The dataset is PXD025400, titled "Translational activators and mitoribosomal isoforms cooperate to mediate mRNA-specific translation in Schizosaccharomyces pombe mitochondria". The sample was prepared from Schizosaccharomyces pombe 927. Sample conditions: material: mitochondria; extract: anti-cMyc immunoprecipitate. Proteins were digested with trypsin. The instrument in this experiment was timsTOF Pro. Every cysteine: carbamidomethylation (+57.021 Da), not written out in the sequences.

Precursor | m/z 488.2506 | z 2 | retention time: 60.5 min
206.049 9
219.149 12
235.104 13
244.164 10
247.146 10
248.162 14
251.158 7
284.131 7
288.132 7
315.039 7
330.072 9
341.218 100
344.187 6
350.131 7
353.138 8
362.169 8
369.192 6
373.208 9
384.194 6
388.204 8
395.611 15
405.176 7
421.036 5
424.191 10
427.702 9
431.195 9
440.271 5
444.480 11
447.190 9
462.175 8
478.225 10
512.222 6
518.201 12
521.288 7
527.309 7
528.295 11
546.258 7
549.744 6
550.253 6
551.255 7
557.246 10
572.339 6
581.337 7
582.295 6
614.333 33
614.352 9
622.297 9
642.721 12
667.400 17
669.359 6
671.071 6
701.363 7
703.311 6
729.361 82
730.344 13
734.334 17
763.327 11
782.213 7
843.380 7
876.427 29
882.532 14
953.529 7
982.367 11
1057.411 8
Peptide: VFDSWPPK - high, 99%
Modified residues: none
Elemental formula: C48H66N10O12
Calculated monoisotopic mass: 974.4862 Da
Matched intensity: 38%
Backbone bonds with an ion: 5 of 7
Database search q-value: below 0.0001
Taxon: Schizosaccharomyces pombe
Residues whose order the peaks leave open: S4-W5, P7-K8
Peak annotations:
| m/z | ion |
|---|---|
| 244.164 | y(2) |
| 341.218 | y(3) |
| 614.333 | y(5) |
| 729.361 | y(6) |
| 876.427 | y(7) |
| 247.146 | b(2) |
| 362.169 | b(3) |
| 431.195 | b(4)-H2O |
| 219.149 | a(2) |